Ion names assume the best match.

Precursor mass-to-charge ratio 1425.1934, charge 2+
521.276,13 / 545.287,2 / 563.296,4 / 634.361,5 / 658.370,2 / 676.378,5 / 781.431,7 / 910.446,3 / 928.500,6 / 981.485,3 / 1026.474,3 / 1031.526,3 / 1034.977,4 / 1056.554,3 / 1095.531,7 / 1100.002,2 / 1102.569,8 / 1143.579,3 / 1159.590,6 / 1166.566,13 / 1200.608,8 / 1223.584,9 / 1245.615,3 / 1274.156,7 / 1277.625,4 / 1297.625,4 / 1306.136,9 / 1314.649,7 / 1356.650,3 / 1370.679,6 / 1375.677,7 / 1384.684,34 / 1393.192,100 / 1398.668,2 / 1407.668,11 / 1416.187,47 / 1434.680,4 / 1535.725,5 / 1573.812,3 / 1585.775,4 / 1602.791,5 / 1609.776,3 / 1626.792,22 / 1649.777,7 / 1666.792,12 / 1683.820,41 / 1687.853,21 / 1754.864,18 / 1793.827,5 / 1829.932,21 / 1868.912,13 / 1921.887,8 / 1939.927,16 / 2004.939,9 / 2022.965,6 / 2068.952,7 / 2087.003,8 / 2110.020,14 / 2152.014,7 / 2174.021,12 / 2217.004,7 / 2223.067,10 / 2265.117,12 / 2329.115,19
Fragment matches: 521.276 [y_4]; 634.361 [y_5]; 781.431 [y_6]; 928.500 [y_7]; 1056.554 [y_8]; 1143.579 [y_9]; 1200.608 [y_10]; 1314.649 [y_11]; 1626.792 [y_14]; 1683.820 [y_15]; 1754.864 [y_16]; 1868.912 [y_17]; 1939.927 [y_18]; 2174.021 [y_20]; 1277.625 [y_24++]; 1306.136 [y_25++]; 1356.650 [y_26++]; 563.296 [b_6]; 676.378 [b_7]; 910.446 [b_9]; 981.485 [b_10]; 1095.531 [b_11]; 1166.566 [b_12]; 1223.584 [b_13]; 1434.680 [b_15]; 1535.725 [b_16]; 1649.777 [b_17]; 1793.827 [b_19]; 1921.887 [b_20]; 2068.952 [b_21]; 1034.977 [b_21++]; 2329.115 [b_23]; 1297.625 [y_11-NH3]; 1398.668 [y_12-NH3]; 1609.776 [y_14-NH3]; 1666.792 [y_15-NH3]; 2022.965 [y_19-CH4SO]; 545.287 [b_6-H2O]; 658.370 [b_7-H2O]; 1031.526 [b_11-CH4SO]; 1102.569 [b_12-CH4SO]; 1159.590 [b_13-CH4SO]; 1370.679 [b_15-CH4SO]; 1585.775 [b_17-CH4SO]; 1026.474 [b_21-NH3++]; 2152.014 [b_22-CH4SO]; 1100.002 [b_22-NH3++]; 2265.117 [b_23-CH4SO]; 1393.192 [precursor-CH4SO++]; 1416.187 [precursor-H2O++]
Top hit: HTGPGILSM(+15.99)ANAGPNTNGSQFFIC(+71.04)TVK
Match probability: 70%
Observed mass: 2848.372 Da

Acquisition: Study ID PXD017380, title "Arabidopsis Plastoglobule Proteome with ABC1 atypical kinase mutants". The sample was prepared from Arabidopsis thaliana. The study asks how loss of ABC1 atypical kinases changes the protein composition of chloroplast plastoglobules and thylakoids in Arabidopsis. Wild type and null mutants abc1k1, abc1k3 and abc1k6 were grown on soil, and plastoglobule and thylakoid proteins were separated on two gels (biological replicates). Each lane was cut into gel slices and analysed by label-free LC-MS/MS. The sample: strain: Col-0; time: 2.5 weeks growth; medium: soil, 16 hour photoperiod. Digestion: trypsin. Run on Q Exactive.